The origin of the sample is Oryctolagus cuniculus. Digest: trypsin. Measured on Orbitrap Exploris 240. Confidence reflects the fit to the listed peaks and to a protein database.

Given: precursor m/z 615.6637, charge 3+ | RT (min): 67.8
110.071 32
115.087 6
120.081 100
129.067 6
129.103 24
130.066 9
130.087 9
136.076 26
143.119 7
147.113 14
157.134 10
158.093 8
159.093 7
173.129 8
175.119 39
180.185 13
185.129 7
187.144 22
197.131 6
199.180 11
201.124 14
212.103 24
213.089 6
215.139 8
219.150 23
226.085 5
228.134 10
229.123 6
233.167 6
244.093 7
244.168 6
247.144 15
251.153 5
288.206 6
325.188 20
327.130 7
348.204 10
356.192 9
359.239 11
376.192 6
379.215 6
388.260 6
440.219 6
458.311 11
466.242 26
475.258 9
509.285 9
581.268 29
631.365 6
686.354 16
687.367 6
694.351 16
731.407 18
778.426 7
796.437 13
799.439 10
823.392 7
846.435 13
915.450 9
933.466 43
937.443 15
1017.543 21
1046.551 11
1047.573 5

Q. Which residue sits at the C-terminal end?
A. Arginine [R].

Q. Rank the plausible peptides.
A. VFLDPNLLSDDGTVALR [99%]

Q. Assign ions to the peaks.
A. 175.119 y1, 288.206 y2, 359.239 y3, 458.311 y4, 731.407 y7, 846.435 y8, 933.466 y9, 1046.551 y10, 247.144 b2, 475.258 b4, 686.354 b6, 799.439 b7, 158.093 y1-NH3, 915.450 y9-H2O, 219.150 a2, 325.188 PNL internal, 327.130 DPN internal, 120.081 imm F

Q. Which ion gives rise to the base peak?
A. m/z 120.081 = imm F; the immonium ion of phenylalanine.